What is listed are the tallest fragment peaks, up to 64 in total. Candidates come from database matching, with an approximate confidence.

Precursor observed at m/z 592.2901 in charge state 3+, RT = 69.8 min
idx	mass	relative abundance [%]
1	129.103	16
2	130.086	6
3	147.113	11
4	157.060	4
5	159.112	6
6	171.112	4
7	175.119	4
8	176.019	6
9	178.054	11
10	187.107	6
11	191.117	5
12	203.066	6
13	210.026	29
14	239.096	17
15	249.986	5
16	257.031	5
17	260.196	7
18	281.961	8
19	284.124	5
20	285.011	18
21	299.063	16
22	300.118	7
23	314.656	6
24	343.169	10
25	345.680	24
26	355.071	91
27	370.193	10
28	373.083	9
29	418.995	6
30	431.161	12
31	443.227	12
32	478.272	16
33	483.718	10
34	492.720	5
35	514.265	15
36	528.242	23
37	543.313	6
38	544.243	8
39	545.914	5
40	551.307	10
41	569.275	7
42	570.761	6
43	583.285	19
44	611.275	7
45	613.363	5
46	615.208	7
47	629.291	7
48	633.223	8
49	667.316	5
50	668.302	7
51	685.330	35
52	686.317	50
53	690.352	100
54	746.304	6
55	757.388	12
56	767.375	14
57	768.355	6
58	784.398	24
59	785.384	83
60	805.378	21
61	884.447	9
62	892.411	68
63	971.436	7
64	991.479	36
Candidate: KGDAAANGVVSDPDSMIK (90%)
Modifications: none; Formula: C73H123N21O28S; Precursor error: -4.6 ppm; Backbone bonds with an ion: 11 of 17; Measured neutral mass: 1773.848 Da; Residues the ladder does not order: K1-A5, P13-D14, S15-M16
Peak identities:
y(1)	147.11
y(2)	260.20
y(4)	478.27
y(6)	690.35
y(6)++	345.68
y(7)	805.38
y(8)	892.41
y(9)	991.48
b(5)	443.23
b(6)	514.27
b(7)++	314.66
b(8)	685.33
b(8)++	343.17
b(9)	784.40
y(1)-H2O	129.10
y(1)-NH3	130.09
b(3)-NH3	284.12
b(7)-NH3	611.28
b(8)-H2O	667.32
b(8)-NH3	668.30
b(9)-NH3	767.38
b(13)-NH3++	583.29
int. VS-CO	159.11
int. VS	187.11
int. SD	203.07
int. SDP	300.12
int. PDSM	431.16
int. PDSMI	544.24

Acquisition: Digest: trypsin. For these measurements the instrument was Q Exactive.